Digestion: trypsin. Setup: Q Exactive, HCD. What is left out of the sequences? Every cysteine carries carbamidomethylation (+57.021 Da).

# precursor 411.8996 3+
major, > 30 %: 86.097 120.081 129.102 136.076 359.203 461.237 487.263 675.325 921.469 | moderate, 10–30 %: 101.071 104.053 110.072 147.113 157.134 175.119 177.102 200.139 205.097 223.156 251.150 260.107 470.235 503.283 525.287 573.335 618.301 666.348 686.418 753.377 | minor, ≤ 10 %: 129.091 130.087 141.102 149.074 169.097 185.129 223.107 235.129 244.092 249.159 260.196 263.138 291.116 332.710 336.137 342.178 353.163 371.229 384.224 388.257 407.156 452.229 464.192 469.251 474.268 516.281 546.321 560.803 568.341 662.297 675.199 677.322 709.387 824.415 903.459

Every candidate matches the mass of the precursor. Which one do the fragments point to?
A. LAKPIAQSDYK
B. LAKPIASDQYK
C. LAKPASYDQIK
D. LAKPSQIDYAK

The peptide is LAKPASYDQIK (C). The counts of b and y ions that match are 7 for A, 7 for B, 13 for C and 8 for D.

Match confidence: almost certain, 99%
Fragment annotation:
129.102: y1-18
86.097: imm(L/I)
461.237: y8^2+
921.469: y8
136.076: imm(Y)
503.283: y4
157.134: a2
147.113: y1
666.348: y5
101.071: imm(Q)
753.377: y6
525.287: y9^2+
452.229: y8-18^2+
260.196: y2
185.129: b2
824.415: y7
130.087: y1-17
388.257: y3
560.803: y10^2+
384.224: int. KPAS
568.341: b6
371.229: y3-17
407.156: int. YDQ
903.459: y8-18
516.281: y9-18^2+
Probable co-eluting peptide: FGMQPSR [z=2] - y1 175.119, b2 205.097, b3 336.137, y3 359.203, y4 487.263, y5 618.301, y6 675.325